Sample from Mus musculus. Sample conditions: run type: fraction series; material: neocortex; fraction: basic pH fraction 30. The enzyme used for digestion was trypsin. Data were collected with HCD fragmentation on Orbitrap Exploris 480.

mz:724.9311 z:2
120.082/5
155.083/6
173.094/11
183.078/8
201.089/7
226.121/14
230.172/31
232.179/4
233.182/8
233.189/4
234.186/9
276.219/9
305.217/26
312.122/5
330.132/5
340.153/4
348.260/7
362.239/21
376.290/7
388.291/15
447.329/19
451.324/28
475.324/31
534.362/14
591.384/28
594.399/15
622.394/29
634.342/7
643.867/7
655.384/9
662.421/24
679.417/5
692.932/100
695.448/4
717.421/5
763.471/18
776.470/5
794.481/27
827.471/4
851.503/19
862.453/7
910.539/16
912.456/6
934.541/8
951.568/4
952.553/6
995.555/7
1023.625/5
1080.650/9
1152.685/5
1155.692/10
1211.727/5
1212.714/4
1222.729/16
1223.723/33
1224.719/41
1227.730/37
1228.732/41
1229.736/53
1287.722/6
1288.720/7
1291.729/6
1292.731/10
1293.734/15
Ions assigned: 451.324 y1 +K(tmtpro), 655.384 y3 +GM(ox), 827.471 y5 +TA, 362.239 b1 +(tmtpro)-G, 475.324 b2 +L, 622.394 b3 +F, 794.481 b5 +TA, 851.503 b6 +G, 534.362 y2-CH4SO, 591.384 y3-CH4SO, 662.421 y4-CH4SO, 763.471 y5-CH4SO, 910.539 y6-CH4SO, 1023.625 y7-CH4SO, 776.470 b5-H2O, 934.541 b7-CH4SO, 447.329 a2, 594.399 a3, 692.932 precursor-CH4SO²⁺, 120.082 F immonium, 305.217 whole tag
Leading candidate: (tmtpro)-GLFTAGM(ox)K(tmtpro) (near certain)
Elemental formula: C53[13C]14H111N11[15N]4O17S | Calculated mass: 1447.8354 Da | Mass error: +8.4 ppm | Neutral mass: 1447.848 Da